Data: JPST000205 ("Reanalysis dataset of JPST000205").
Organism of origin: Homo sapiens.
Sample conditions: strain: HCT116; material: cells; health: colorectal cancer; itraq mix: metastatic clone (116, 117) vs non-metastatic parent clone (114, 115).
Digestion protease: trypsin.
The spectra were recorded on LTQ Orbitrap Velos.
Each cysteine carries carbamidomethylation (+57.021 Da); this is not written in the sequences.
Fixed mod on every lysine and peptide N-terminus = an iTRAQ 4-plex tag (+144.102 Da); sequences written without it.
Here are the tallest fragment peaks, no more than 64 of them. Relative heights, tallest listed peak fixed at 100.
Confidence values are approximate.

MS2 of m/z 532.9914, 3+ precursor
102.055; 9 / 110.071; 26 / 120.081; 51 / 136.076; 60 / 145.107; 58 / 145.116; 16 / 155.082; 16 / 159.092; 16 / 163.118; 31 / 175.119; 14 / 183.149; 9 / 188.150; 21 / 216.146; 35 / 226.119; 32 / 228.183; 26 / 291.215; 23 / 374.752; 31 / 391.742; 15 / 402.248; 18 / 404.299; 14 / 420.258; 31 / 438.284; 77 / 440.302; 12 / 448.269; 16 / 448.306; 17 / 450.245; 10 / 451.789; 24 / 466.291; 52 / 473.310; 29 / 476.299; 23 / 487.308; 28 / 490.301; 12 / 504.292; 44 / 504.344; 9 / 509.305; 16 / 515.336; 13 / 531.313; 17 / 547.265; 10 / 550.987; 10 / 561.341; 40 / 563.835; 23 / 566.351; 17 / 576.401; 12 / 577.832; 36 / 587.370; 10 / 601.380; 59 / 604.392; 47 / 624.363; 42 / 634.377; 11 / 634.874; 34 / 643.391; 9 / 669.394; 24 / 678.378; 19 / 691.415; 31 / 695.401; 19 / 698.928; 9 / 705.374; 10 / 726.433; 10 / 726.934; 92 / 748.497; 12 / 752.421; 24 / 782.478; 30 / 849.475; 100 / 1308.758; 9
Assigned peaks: y1+ +K = 291.215 | y2+ +F = 438.284 | y3+ +W = 624.363 | y4+ +A = 695.401 | y5+ +G = 752.421 | y6+ +P = 849.475 | y7++ +K = 561.341 | y8++ +F = 634.874 | y9++ +L = 691.415 | b1+ +A = 216.146 | b3+ +LF = 476.299 | b4+ +K = 748.497 | b4++ = 374.752 | b6++ +PG = 451.789 | b7++ +A = 487.308 | y4-NH3+ = 678.378 | a1+ = 188.150 | a3+ = 448.306 | PGA internal = 226.119 | imm. F = 120.081 | imm. W = 159.092 | whole tag = 145.107
Putative IDs:
* ALFKPGAWFK: 99%
Mods: only the fixed ones | Share of listed intensity explained: 45% | Backbone bonds with an ion: 9 of 9 | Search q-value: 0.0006 | From protein: Bystin (BYSL, Q13895) | Organism: Homo sapiens | Neutral mass: 1595.952 Da | Order taken from the database: none